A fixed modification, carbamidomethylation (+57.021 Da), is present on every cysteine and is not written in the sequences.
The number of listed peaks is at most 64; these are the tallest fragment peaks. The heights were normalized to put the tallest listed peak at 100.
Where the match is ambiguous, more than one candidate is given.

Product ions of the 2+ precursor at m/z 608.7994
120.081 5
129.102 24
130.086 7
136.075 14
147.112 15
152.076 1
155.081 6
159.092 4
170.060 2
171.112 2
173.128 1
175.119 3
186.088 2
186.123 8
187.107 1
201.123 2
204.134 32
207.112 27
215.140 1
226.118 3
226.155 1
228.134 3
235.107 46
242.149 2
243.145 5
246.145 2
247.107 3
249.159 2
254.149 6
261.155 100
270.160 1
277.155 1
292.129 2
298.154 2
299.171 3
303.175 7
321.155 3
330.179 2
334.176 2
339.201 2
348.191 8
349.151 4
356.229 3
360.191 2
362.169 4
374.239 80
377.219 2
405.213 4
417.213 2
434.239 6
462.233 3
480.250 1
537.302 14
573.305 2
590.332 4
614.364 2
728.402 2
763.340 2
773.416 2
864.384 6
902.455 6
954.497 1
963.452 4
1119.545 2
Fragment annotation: [(175.119, "y(1)"), (763.340, "y(6)"), (864.384, "y(7)"), (963.452, "y(8)"), (1119.545, "y(10)"), (155.081, "b(2)"), (254.149, "b(3)"), (226.155, "a(3)")]
Sequence: PGVVTCLDEAR
Certainty: favoured, 80%
Other candidates: other - outside chance, 20%
Precursor neutral mass: 1215.584 Da

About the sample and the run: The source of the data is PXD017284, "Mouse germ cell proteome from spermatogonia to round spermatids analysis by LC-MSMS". The sample was obtained from Mus musculus. The protease used was trypsin. Spectra from Q Exactive HF, fragmentation method HCD.